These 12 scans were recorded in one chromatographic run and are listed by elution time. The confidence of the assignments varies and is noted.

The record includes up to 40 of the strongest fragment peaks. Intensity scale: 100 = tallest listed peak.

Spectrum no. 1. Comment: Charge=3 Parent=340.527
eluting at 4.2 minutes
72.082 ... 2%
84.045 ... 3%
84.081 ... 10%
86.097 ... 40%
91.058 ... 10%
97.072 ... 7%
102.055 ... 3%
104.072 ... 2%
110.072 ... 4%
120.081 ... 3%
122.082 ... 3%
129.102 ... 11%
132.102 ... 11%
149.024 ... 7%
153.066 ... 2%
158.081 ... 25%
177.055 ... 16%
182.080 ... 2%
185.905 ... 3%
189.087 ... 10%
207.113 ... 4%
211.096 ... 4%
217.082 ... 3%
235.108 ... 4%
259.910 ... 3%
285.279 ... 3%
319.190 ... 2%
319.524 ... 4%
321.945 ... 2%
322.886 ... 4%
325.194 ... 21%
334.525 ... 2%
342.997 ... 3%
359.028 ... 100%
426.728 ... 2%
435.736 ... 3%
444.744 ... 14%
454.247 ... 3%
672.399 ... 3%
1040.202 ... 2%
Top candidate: no confident match

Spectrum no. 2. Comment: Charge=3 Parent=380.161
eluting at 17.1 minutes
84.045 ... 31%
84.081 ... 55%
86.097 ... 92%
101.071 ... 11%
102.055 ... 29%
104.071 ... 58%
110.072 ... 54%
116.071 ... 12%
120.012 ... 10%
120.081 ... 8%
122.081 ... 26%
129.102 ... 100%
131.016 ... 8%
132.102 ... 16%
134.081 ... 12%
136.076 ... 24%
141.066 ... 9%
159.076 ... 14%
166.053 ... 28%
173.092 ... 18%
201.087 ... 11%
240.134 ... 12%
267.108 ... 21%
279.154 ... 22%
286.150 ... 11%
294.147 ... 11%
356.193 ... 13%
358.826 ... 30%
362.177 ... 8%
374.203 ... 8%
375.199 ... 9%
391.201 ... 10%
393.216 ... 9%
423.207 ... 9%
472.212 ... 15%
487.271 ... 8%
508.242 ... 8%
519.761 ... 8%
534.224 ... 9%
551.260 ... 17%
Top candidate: unassigned

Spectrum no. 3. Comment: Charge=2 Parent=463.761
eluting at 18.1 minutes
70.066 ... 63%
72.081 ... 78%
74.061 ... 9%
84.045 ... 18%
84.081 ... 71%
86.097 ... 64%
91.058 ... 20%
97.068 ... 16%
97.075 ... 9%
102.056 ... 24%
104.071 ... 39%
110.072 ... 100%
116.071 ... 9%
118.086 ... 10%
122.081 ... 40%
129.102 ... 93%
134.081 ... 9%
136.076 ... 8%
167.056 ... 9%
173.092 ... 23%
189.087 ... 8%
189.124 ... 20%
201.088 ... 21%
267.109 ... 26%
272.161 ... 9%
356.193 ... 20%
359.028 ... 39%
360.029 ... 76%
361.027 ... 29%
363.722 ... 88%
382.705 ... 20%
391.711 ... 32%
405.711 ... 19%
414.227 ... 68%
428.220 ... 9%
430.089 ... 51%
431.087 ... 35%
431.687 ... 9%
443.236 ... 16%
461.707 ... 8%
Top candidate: none found

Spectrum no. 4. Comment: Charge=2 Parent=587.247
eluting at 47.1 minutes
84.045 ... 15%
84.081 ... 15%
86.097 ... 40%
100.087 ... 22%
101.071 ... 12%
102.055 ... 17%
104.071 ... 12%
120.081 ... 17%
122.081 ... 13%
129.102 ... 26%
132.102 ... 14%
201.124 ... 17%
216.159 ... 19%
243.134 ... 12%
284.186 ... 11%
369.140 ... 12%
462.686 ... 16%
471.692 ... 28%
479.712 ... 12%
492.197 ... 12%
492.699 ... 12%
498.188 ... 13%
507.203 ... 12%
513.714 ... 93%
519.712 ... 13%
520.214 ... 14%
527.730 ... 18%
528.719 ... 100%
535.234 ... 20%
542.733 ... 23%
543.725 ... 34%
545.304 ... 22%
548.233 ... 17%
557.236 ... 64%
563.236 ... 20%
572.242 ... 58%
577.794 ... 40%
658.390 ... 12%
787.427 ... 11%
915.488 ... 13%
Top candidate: unassigned

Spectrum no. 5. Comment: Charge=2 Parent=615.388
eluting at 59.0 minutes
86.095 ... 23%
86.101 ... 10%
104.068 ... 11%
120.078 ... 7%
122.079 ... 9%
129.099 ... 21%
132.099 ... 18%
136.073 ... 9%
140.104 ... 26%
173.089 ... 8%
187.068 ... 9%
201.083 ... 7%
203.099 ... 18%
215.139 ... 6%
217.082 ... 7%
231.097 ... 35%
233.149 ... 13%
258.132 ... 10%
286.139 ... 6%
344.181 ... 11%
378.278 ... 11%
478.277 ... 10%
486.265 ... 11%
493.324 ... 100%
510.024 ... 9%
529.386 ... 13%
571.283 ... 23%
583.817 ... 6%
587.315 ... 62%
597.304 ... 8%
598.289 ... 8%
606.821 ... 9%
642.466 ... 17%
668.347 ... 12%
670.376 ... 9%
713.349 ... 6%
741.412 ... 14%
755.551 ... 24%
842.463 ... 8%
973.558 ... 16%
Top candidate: no confident match

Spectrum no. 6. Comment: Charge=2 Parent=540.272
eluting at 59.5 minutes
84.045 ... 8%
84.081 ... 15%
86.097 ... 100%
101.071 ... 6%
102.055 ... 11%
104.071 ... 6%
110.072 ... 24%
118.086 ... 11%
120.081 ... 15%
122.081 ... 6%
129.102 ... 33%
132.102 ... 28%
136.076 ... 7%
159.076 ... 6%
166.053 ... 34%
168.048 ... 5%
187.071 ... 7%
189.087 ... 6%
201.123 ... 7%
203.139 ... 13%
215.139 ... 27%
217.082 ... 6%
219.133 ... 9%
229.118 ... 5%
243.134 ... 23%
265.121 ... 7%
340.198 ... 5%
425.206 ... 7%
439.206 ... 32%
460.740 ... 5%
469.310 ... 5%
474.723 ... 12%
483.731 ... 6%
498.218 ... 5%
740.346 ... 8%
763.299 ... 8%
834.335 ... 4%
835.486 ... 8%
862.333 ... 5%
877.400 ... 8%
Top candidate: not identified

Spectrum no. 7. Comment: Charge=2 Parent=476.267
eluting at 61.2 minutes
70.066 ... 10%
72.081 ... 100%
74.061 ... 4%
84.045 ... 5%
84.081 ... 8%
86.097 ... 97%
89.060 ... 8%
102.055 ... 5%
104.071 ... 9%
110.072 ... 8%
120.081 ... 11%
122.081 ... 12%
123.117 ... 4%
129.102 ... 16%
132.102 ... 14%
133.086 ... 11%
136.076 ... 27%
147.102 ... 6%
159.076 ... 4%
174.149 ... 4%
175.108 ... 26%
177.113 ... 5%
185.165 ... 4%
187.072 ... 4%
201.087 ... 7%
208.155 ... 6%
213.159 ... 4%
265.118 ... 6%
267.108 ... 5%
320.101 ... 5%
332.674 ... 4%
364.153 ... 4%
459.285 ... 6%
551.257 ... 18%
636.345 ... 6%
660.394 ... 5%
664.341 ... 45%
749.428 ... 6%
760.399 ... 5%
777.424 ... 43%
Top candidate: HEINGLLVG
How sure: 75%
Could also be: nothing close
Assigned peaks: 72.081 -> imm(V), 84.045 -> imm(E-H2O), 86.097 -> imm(L/I), 102.055 -> imm(E), 110.072 -> imm(H), 175.108 -> y2, 185.165 -> internal LV-CO, 213.159 -> internal LV, 267.108 -> b2, 332.674 -> b6(2+), 551.257 -> b5, 636.345 -> a6, 664.341 -> b6, 749.428 -> a7, 760.399 -> b7-NH3, 777.424 -> b7

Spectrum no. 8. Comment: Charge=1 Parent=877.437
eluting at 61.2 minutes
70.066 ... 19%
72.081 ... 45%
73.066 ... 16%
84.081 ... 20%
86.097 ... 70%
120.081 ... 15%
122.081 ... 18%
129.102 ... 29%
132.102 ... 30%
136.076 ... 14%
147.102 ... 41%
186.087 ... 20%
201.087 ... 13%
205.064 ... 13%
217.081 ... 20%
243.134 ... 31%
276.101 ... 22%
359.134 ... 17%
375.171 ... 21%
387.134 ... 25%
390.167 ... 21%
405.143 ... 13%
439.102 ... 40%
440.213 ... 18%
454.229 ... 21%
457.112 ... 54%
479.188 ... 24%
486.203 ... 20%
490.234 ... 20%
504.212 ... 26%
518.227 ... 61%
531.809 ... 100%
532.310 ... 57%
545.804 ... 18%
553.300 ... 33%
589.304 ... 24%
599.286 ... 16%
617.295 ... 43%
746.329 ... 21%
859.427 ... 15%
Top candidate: M[Oxidation]ELNLEI
How sure: 65%
Could also be: LEM[Oxidation]QVEL 15%; LEM[Oxidation]GAVEI 5%
Assigned peaks (best match): 86.097 -> imm(L/I), 132.102 -> y1, 243.134 -> y2-H2O, 390.167 -> b3, 440.213 -> b4-CH4SO, 486.203 -> b4-H2O, 504.212 -> b4, 553.300 -> b5-CH4SO, 589.304 -> a5, 599.286 -> b5-H2O, 617.295 -> b5, 746.329 -> b6, 859.427 -> precursor-H2O

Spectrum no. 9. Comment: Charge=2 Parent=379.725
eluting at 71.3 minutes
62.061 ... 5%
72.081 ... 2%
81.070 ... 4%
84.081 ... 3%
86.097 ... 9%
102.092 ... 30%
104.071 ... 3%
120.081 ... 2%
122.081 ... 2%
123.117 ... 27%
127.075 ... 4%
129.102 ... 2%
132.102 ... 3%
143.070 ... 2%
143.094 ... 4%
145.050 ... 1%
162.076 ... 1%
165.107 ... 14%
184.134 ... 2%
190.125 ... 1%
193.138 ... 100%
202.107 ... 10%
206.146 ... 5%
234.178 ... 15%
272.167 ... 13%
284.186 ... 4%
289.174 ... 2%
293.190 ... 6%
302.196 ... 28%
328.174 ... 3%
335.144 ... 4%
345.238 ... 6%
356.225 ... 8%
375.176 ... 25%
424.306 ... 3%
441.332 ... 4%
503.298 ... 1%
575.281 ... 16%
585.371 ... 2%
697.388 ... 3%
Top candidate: unassigned

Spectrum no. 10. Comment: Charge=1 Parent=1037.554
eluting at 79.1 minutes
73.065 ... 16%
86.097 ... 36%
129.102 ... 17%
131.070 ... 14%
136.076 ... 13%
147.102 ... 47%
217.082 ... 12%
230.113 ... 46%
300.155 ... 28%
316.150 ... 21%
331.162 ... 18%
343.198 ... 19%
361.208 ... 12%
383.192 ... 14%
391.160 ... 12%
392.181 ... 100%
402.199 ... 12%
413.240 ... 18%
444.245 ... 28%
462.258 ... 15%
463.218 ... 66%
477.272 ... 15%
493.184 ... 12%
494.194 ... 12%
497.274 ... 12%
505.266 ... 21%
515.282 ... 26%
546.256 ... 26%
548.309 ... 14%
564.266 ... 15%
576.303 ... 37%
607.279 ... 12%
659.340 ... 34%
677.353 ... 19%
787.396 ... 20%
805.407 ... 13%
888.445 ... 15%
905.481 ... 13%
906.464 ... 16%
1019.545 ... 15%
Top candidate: IYDLATQTL
How sure: 98%
Could also be: nothing close
Mods: none | Elemental formula: C47H76N10O16 | Theoretical neutral mass: 1036.5441 Da | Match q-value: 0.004
Assigned peaks: 86.097 -> imm(L/I), 136.076 -> imm(Y), 230.113 -> internal TQ, 300.155 -> internal DLA, 331.162 -> internal TQT, 343.198 -> y3-H2O, 361.208 -> y3, 392.181 -> b3, 402.199 -> internal ATQT, 444.245 -> y4-H2O, 462.258 -> y4, 463.218 -> internal YDLA, 477.272 -> a4, 505.266 -> b4, 515.282 -> y5-H2O, 548.309 -> a5, 576.303 -> b5, 659.340 -> b6-H2O, 677.353 -> b6, 787.396 -> b7-H2O, 805.407 -> b7, 888.445 -> b8-H2O, 906.464 -> b8, 1019.545 -> precursor-H2O

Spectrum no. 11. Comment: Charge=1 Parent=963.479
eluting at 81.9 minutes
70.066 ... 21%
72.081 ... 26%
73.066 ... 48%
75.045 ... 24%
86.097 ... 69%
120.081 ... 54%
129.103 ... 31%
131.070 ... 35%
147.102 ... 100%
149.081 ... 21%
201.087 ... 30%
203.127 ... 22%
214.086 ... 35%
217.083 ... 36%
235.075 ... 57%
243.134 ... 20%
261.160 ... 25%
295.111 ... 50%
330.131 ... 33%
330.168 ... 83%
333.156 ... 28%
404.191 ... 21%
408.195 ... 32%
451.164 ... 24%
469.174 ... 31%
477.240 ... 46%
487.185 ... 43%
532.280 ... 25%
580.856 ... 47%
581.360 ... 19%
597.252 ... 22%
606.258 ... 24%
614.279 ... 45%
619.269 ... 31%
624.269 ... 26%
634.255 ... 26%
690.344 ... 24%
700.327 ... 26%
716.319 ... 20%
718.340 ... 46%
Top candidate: AEEVNAFAL
How sure: 80%
Could also be: nothing close
Assigned peaks: 72.081 -> imm(V), 86.097 -> imm(L/I), 120.081 -> imm(F), 201.087 -> b2, 330.131 -> b3, 597.252 -> b6-NH3, 614.279 -> b6
Likely co-fragmented peptide: SELFM[Oxidation]SSF (1+), giving 217.083 -> b2, 330.168 -> b3, 487.185 -> y4, 624.269 -> b5, 634.255 -> y5

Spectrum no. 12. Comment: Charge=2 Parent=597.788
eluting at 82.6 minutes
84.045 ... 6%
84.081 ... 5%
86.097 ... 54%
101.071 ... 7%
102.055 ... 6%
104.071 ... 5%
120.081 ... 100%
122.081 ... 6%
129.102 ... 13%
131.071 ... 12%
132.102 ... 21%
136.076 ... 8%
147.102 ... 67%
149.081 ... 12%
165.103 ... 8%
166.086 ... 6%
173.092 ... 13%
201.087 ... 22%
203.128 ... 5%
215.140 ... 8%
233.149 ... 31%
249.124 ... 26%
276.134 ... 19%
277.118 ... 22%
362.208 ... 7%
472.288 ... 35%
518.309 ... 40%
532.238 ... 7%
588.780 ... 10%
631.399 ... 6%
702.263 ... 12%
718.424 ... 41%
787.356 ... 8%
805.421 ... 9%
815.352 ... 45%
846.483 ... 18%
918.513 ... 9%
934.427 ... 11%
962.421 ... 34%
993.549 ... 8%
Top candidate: REDEDGLFTL
How sure: 85%
Could also be: nothing close
Mods: none | Elemental formula: C51H79N13O20 | Theoretical neutral mass: 1193.5564 Da | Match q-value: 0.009
Assigned peaks: 84.045 -> imm(E-H2O), 86.097 -> imm(L/I), 102.055 -> imm(E), 120.081 -> imm(F), 132.102 -> y1, 215.140 -> y2-H2O, 233.149 -> y2, 249.124 -> internal FT, 362.208 -> y3-H2O, 532.238 -> b9(2+), 588.780 -> precursor-H2O(2+), 702.263 -> b6, 787.356 -> a7, 815.352 -> b7, 934.427 -> a8, 962.421 -> b8
Likely co-fragmented peptide: AEFQSIPRVF (2+), giving 166.086 -> y1, 201.087 -> b2, 518.309 -> y4, 718.424 -> y6, 846.483 -> y7, 993.549 -> y8

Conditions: The sample is from Homo sapiens. The sample: strain: HMy2.C1R transfected with HLA-B*40:02; material: B lymphoblastoid cells; extract: HLA class I-bound peptides (W6/32 immunoaffinity, acid elution). The analysis was done without digesting the sample with a protease. The measurements used Q Exactive as the mass spectrometer and HCD for fragmentation.